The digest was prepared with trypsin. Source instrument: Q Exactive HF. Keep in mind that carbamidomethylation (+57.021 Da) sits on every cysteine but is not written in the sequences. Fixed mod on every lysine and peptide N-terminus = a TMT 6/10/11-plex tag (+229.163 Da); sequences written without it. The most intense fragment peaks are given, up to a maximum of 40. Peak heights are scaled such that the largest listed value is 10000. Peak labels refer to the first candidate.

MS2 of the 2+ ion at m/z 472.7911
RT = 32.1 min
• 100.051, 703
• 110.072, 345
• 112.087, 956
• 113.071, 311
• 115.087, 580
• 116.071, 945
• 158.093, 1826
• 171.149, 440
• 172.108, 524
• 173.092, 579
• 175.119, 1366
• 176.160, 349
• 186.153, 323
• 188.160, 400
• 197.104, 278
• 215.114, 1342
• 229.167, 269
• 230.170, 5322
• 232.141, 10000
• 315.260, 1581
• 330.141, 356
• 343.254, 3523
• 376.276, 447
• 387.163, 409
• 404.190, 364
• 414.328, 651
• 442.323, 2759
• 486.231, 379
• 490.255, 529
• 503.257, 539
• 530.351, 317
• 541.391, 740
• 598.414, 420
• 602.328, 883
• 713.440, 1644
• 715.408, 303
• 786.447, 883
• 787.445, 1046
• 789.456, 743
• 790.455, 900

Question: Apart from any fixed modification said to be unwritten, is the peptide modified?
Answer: No.

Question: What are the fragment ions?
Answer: {"175.119": "y1", "232.141": "y2", "404.190": "y4", "503.257": "y5", "602.328": "y6", "343.254": "b1", "442.323": "b2", "541.391": "b3", "598.414": "b4", "713.440": "b5", "158.093": "y1-NH3", "215.114": "y2-NH3", "330.141": "y3-NH3", "387.163": "y4-NH3", "486.231": "y5-NH3", "315.260": "a1", "414.328": "a2", "112.087": "imm R-NH3", "230.170": "tag ion"}

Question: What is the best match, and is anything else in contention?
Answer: LVVGDGR
Conf.: 99%

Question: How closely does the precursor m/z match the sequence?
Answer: The calculated value is m/z 472.7900, and the resulting error is +2.4 ppm.

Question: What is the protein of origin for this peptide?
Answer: Protein-L-isoaspartate(D-aspartate) O-methyltransferase (Pcmt1, P23506), residues 138 to 144.

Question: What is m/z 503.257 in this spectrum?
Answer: mz=503.257; ion=y5; description=the last 5 residues (VGDGR), charge 1+

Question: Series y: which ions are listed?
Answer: y1, y2, y4, y5 and y6.